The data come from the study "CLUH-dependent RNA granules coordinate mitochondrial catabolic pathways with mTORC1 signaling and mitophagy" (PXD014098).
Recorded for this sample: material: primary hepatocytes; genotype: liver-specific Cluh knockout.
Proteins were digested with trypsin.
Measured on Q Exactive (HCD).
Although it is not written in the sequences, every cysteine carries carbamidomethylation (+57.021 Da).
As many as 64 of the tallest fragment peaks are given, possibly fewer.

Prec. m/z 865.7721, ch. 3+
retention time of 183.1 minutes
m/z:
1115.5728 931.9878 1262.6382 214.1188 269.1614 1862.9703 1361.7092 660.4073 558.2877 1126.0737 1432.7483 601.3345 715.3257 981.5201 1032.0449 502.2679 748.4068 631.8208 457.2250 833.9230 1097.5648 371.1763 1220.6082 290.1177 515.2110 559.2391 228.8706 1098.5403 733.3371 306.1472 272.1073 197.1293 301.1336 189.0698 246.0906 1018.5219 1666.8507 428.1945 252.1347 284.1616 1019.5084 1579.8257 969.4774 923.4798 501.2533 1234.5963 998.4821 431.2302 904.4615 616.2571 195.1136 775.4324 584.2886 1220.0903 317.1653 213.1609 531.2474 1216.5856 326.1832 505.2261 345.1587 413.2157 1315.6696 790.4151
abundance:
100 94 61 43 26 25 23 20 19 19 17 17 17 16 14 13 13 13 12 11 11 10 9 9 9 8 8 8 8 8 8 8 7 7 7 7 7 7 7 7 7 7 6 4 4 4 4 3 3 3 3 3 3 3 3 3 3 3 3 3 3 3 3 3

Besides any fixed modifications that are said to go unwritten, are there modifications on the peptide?
None.

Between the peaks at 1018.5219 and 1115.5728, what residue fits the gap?
A difference of 97.0509 is observed; it matches proline (P), residue mass 97.0528.

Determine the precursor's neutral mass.
Evaluating 3 × (m/z − 1.00728) gives 2594.294 Da.

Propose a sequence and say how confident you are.
GVGMGMTVPVSFAVFPNEDGSLQKK
Conf.: firm

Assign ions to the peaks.
189.0698 is int GM, 197.1293 is int VP, 214.1188 is b3, 246.0906 is int GMG, 272.1073 is int GMT-H2O, 284.1616 is int PVS, 290.1177 is int GMT, 306.1472 is int SFA, 317.1653 is a4, 345.1587 is b4, 431.2302 is int PVSF, 501.2533 is y9-NH3++, 502.2679 is int PVSFA, 515.2110 is b6-H2O, 558.2877 is y10++, 601.3345 is int PVSFAV, 616.2571 is b7-H2O, 631.8208 is y11++, 660.4073 is y6, 715.3257 is b8-H2O, 733.3371 is b8, 775.4324 is y7, 790.4151 is y14++, 833.9230 is y15++, 923.4798 is y17-NH3++, 931.9878 is y17++, 981.5201 is y18++, 998.4821 is b11-H2O, 1018.5219 is y9, 1032.0449 is y19++, 1097.5648 is y20++, 1098.5403 is y10-NH3, 1115.5728 is y10, 1126.0737 is y21++, 1216.5856 is b13-H2O, 1234.5963 is b13, 1262.6382 is y11, 1315.6696 is b14-H2O, 1361.7092 is y12, 1432.7483 is y13, 1579.8257 is y14, 1666.8507 is y15, 1862.9703 is y17

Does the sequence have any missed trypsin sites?
1 missed, following K24.

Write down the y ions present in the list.
y6, y7, y9, y10, y11, y12, y13, y14, y15, y17, y18, y19, y20 and y21.

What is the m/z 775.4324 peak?
What appears at m/z 775.4324 is y7, namely the last 7 residues (DGSLQKK), charge 1+.

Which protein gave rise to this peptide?
Heme-binding protein 1 (Hebp1, A0A140T8J4), residues 73 to 97.